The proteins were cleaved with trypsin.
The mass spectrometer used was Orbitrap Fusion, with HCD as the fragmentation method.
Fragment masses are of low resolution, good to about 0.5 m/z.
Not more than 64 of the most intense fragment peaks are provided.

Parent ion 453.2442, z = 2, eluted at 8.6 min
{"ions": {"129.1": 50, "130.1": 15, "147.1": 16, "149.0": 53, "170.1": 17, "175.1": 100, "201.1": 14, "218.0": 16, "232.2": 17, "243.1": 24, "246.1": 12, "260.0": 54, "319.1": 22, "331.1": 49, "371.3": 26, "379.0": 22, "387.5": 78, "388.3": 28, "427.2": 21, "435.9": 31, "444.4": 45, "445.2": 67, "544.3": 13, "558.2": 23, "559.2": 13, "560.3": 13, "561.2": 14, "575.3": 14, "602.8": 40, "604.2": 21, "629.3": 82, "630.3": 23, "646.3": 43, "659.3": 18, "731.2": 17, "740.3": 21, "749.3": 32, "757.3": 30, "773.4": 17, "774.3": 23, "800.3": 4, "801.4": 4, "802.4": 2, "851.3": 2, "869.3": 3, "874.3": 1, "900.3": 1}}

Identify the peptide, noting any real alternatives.
MQALMRR (high, 99%)

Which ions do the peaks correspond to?
m/z 175.1: y1
m/z 387.5: y6(2+)
m/z 260.0: b2
m/z 331.1: y2
m/z 444.4: prec-H2O(2+)
m/z 646.3: y5
m/z 243.1: b2-NH3
m/z 558.2: y4-NH3 or b5-NH3
m/z 774.3: y6
m/z 427.2: b4-NH3
m/z 731.2: b6
m/z 232.2: a2
m/z 575.3: y4

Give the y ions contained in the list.
y1, y2, y4, y5 and y6.

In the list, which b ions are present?
b2 and b6.